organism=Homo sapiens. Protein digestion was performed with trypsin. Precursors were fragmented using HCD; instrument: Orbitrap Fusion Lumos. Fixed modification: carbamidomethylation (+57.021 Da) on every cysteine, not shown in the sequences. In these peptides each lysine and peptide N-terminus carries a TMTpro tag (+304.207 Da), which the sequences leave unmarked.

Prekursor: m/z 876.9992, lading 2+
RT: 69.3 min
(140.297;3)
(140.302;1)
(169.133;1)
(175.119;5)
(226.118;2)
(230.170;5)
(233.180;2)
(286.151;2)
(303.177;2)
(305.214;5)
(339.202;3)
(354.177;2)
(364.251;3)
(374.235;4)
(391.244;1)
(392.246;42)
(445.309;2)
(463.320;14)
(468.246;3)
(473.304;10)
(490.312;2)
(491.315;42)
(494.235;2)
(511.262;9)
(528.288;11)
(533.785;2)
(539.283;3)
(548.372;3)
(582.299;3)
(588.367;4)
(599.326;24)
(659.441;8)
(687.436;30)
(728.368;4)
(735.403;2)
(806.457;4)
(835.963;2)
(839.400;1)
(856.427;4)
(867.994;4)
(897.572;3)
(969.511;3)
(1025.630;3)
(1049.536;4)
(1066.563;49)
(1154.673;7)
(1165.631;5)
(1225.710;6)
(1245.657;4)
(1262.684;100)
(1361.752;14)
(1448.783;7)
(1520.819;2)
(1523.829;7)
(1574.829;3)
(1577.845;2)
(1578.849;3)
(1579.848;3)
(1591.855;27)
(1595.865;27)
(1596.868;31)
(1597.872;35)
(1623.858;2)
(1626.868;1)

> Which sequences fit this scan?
{"SVPVPLQEAPQQR": "99%"}

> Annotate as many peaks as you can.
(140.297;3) unknown
(140.302;1) unknown
(169.133;1) unknown
(175.119;5) y1
(226.118;2) int PQ
(230.170;5) unknown
(233.180;2) unknown
(286.151;2) y2-17
(303.177;2) y2
(305.214;5) whole tag
(339.202;3) int PLQ
(354.177;2) int PQQ
(364.251;3) a1
(374.235;4) unknown
(391.244;1) unknown
(392.246;42) b1
(445.309;2) unknown
(463.320;14) a2
(468.246;3) int PLQE
(473.304;10) b2-18
(490.312;2) unknown
(491.315;42) b2
(494.235;2) unknown
(511.262;9) y4-17
(528.288;11) y4
(533.785;2) y9(2+)
(539.283;3) int PLQEA
(548.372;3) unknown
(582.299;3) y5-17
(588.367;4) b3
(599.326;24) y5
(659.441;8) a4
(687.436;30) b4
(728.368;4) y6
(735.403;2) unknown
(806.457;4) unknown
(835.963;2) unknown
(839.400;1) y7-17
(856.427;4) y7
(867.994;4) parent-18(2+)
(897.572;3) b6
(969.511;3) y8
(1025.630;3) b7
(1049.536;4) y9-17
(1066.563;49) y9
(1154.673;7) b8
(1165.631;5) y10
(1225.710;6) b9
(1245.657;4) y11-17
(1262.684;100) y11
(1361.752;14) y12
(1448.783;7) unknown
(1520.819;2) unknown
(1523.829;7) unknown
(1574.829;3) unknown
(1577.845;2) unknown
(1578.849;3) unknown
(1579.848;3) unknown
(1591.855;27) unknown
(1595.865;27) unknown
(1596.868;31) unknown
(1597.872;35) unknown
(1623.858;2) unknown
(1626.868;1) unknown